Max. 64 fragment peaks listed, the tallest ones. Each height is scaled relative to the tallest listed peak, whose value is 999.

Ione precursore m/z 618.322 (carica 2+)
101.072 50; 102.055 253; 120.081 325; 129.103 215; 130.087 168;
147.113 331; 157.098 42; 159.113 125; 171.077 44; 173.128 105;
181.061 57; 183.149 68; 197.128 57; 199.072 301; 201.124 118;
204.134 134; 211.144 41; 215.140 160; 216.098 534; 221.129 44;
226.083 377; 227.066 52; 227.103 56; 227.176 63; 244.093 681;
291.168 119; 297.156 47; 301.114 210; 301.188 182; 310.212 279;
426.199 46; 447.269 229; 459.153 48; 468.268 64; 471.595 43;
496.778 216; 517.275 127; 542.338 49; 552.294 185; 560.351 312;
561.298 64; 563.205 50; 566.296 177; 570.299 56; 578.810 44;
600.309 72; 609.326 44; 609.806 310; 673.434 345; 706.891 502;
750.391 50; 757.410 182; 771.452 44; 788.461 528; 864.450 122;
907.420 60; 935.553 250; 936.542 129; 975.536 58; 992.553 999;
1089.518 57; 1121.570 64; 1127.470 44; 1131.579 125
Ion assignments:
y1 +K: 147.11
y2 +G: 204.13
y3 +S: 291.17
y4 +R: 447.27
y5 +L: 560.35
y6 +L: 673.43
y7 +D: 788.46
y8 2+ +F: 468.27
y9 +G: 992.55
y9 2+: 496.78
y10 2+ +E: 561.30
b2 +NE: 244.09
b3 +G: 301.11
b5 +FD: 563.21
b10: 1089.52
y1-H2O: 129.10
y1-NH3: 130.09
y5-H2O: 542.34
y9-NH3: 975.54
y10-H2O 2+: 552.29
b2-H2O: 226.08
b2-NH3: 227.07
a2: 216.10
p-NH3 2+: 609.81
int. LL: 227.18
imm E: 102.06
imm F: 120.08
Top hit: NEGFDLLRSGK
Estimated confidence: 99%
Lower-ranked matches: none found
Modified residues: none
Matched intensity: 63%
Protein: Alcohol dehydrogenase 1C (ADH1C, P00326)
Residues: 357-367
Species: Homo sapiens
Observed mass: 1234.629 Da
Order not shown by the fragments: none

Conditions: Source species: Homo sapiens. Sample details: method: Q Exactive, LC-MS/MS. The data were collected using HCD fragmentation.